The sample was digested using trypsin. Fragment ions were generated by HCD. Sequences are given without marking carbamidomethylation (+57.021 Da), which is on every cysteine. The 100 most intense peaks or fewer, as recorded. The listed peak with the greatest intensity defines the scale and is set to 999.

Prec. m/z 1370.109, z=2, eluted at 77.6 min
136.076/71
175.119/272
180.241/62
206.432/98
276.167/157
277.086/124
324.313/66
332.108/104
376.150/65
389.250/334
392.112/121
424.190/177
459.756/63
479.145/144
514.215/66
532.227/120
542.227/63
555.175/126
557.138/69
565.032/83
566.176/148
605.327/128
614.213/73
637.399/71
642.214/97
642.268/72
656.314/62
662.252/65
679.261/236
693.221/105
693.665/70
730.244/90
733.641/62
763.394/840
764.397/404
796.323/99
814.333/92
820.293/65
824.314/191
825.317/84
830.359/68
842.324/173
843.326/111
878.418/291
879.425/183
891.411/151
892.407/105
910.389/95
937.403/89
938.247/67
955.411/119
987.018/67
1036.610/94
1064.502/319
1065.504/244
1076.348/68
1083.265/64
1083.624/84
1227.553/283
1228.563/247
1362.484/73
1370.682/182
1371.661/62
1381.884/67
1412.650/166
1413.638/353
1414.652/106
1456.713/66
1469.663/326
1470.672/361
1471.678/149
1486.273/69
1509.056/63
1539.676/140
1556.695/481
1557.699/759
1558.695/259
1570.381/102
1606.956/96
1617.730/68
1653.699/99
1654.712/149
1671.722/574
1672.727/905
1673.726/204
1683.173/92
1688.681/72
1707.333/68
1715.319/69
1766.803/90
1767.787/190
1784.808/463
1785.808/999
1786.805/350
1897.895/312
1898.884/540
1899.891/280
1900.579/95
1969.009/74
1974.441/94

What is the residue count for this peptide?
Length: 24 residues.

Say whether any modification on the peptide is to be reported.
Yes, the peptide carries oxidation on M6.

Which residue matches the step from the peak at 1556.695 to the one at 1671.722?
A gap of 115.027 fits aspartate (D), residue mass 115.027.

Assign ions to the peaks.
y1 +R at 175.119 | y2 +T at 276.167 | y3 +I at 389.250 | y5 +TD at 605.327 | y7 +GT at 763.394 | y8 +D at 878.418 | y9 +W at 1064.502 | y10 +Y at 1227.553 | y12 +GQ at 1412.650 | y13 +G at 1469.663 | y14 +S at 1556.695 | y15 +D at 1671.722 | y16 +L at 1784.808 | y17 +L at 1897.895 | b5 at 532.227 | b6 +M[+15.9949] at 679.261 | b7 +Y at 842.324 | b8 +L at 955.411 | y14-NH3 at 1539.676 | y15-H2O at 1653.699 | y15-NH3 at 1654.712 | y16-H2O at 1766.803 | y16-NH3 at 1767.787 | b5-H2O at 514.215 | b7-H2O at 824.314 | b8-CH4SO at 891.411 | b8-H2O at 937.403 | a7 at 814.333 | internal EM[+15.9949] at 277.086 | internal SDE at 332.108 | internal DEM[+15.9949] at 392.112 | internal M[+15.9949]YL at 424.190 | internal SDEM[+15.9949] at 479.145 | internal DEM[+15.9949]Y at 555.175 | immonium Y at 136.076 | y7 isotope at 764.397 | b7-H2O isotope at 825.317 | b7 isotope at 843.326 | y8 isotope at 879.425 | b8-CH4SO isotope at 892.407 | y9 isotope at 1065.504 | y10 isotope at 1228.563 | y13 isotope at 1470.672 | y13 2nd isotope at 1471.678 | y14 isotope at 1557.699 | y14 2nd isotope at 1558.695 | y15 isotope at 1672.727 | y15 2nd isotope at 1673.726 | y17 isotope at 1898.884 | y17 2nd isotope at 1899.891

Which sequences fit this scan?
LSSDEM[+15.9949]YLLDSGGQYWDGTTDITR
Posterior probability: 99%

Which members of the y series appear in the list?
y1, y2, y3, y5, y7, y8, y9, y10, y12, y13, y14, y15, y16 and y17.